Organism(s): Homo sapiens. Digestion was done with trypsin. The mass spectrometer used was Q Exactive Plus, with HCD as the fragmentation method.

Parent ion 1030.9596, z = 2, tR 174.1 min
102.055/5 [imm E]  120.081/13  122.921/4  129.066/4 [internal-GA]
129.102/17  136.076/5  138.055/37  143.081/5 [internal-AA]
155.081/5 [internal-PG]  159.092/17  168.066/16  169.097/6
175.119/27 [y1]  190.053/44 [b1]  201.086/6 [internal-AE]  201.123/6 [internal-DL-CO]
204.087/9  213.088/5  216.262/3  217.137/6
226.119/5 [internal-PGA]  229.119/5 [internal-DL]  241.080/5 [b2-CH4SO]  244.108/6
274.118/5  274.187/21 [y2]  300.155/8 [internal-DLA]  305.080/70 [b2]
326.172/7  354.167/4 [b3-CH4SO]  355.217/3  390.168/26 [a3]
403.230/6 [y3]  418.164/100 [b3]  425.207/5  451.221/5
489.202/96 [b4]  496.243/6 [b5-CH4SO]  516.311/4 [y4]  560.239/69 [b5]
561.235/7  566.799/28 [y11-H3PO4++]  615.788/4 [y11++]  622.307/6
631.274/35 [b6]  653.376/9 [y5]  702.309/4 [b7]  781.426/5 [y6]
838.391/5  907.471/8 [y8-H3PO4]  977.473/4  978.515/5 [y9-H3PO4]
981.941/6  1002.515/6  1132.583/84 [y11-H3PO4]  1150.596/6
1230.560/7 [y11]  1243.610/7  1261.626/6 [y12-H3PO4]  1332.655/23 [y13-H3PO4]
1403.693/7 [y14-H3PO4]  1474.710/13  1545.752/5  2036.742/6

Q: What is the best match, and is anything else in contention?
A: (ac)-M(ox)DLAAAAEPGAGS(ph)QHLEVR
Confidence: 0.99

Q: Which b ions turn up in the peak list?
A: b1, b2, b3, b4, b5, b6 and b7.

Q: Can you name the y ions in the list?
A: y1, y2, y3, y4, y5, y6 and y11.

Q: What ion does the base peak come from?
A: It is b3 at m/z 418.164: the first 3 residues (MDL), charge 1+.